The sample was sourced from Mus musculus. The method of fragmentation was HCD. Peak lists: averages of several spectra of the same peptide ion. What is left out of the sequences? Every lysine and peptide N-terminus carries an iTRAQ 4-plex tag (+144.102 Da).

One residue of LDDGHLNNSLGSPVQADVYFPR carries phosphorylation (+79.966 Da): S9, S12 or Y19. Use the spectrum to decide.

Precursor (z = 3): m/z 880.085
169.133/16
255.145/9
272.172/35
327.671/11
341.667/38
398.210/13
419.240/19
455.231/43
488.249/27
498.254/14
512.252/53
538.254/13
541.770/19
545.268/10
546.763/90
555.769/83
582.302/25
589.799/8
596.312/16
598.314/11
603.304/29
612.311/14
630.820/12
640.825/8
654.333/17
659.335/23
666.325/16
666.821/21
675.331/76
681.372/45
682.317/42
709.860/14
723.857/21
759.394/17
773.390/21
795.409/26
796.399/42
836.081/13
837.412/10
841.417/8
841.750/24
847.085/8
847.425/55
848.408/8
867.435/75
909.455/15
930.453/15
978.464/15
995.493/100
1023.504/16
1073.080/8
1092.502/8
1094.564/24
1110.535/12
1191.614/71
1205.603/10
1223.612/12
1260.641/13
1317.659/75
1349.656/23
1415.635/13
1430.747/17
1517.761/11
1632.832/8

It is on S12, making the peptide LDDGHLNNSLGS[Phospho]PVQADVYFPR. What is seen for b_9²⁺ at 555.769, b_10²⁺ at 612.311 and y_12 at 1415.635 fits S12 and does not fit S9. Take y_7 at 867.435, y_8 at 995.493 and y_10 at 1191.614: this evidence fits S12 and not Y19.

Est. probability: 0.99
Assignments:
255.145  y_2-NH3
272.172  y_2
341.667  b_5²⁺
398.210  b_6²⁺
419.240  y_3
455.231  b_7²⁺
488.249  b_3
498.254  y_8²⁺
512.252  b_8²⁺
545.268  b_4
546.763  b_9-H2O²⁺
555.769  b_9²⁺
582.302  y_4
596.312  y_10²⁺
603.304  b_10-H2O²⁺
612.311  b_10²⁺
630.820  y_11-H3PO4²⁺
640.825  b_11²⁺
659.335  y_12-H3PO4²⁺
675.331  b_12-H3PO4²⁺
681.372  y_5
723.857  b_13-H3PO4²⁺
759.394  y_14-H3PO4²⁺
773.390  b_14-H3PO4²⁺
795.409  b_6
796.399  y_6
847.425  parent-H3PO4³⁺
867.435  y_7
909.455  b_7
930.453  b_17-H3PO4²⁺
978.464  y_8-NH3
995.493  y_8
1023.504  b_8
1094.564  y_9
1110.535  b_9
1191.614  y_10
1205.603  b_10-H2O
1223.612  b_10
1260.641  y_11-H3PO4
1317.659  y_12-H3PO4
1349.656  b_12-H3PO4
1415.635  y_12
1430.747  y_13-H3PO4
1517.761  y_14-H3PO4